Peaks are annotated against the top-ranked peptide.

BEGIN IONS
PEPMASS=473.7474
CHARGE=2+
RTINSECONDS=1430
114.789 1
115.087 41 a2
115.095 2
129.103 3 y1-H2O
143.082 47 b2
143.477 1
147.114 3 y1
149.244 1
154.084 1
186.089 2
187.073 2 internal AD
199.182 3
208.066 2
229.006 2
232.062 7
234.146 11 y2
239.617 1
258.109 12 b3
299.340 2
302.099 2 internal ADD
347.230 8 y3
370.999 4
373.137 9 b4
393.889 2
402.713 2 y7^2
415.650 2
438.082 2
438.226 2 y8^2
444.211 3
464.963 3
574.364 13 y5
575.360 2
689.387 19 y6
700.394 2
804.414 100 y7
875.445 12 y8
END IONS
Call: AADDVQLSK [99%]
Modifications: none
Formula: C39H67N11O16
Error: +3.7 ppm
Explained intensity: 86%
Bonds covered: 7 of 8
From protein: Basal cell adhesion molecule (BCAM, P50895)
Taxon: Homo sapiens
Stretches of unproven order: V5-Q6

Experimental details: The sample was obtained from Homo sapiens. The peptide ions were fragmented by HCD.